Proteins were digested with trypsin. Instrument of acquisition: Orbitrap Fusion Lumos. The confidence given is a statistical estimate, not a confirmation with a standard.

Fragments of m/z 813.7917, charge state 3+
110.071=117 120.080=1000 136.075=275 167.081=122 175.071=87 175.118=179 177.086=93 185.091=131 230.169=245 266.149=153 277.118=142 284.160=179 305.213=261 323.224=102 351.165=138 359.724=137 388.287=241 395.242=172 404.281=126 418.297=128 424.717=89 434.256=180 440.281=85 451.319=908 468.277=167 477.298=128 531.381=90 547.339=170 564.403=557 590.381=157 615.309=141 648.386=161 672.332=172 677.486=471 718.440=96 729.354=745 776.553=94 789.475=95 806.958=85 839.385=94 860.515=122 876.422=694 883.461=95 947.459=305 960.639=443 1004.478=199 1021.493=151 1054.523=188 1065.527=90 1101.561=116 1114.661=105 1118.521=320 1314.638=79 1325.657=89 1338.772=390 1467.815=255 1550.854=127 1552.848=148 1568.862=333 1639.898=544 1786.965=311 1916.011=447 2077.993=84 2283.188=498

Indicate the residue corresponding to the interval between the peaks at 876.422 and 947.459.
It works out to 71.037, which fits alanine (A) (residue mass 71.037).

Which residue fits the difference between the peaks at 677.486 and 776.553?
A difference of 99.067 is observed; it matches valine (V), residue mass 99.068.

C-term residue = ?
Lysine, i.e. K.

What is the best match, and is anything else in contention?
{"[TMTpro]-YM[Oxidation]GGFAGNITFPSVILK[TMTpro]": "99%"}

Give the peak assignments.
451.319 = y1+; 564.403 = y2+; 677.486 = y3+; 776.553 = y4+; 960.639 = y6+; 718.440 = y10++; 468.277 = b1+; 615.309 = b2+; 672.332 = b3+; 729.354 = b4+; 876.422 = b5+; 947.459 = b6+; 1004.478 = b7+; 1118.521 = b8+; 883.461 = b6-CH4SO+; 1054.523 = b8-CH4SO+; 1314.638 = b10-H2O+; 440.281 = a1+; 167.081 = int(PS-H2O); 185.091 = int(PS); 266.149 = int(PSV-H2O); 284.160 = int(PSV); 120.080 = Imm-F; 136.075 = Imm-Y; 305.213 = intact tag
Probably mixed in: [TMTpro]-ELTEEK[TMTpro]ETAFEFLSSA (3+, m/z 813.76): 177.086 = y2+; 547.339 = b2+; 648.386 = b3+; 1338.772 = b6+; 1467.815 = b7+; 1568.862 = b8+; 1639.898 = b9+; 1786.965 = b10+; 1916.011 = b11+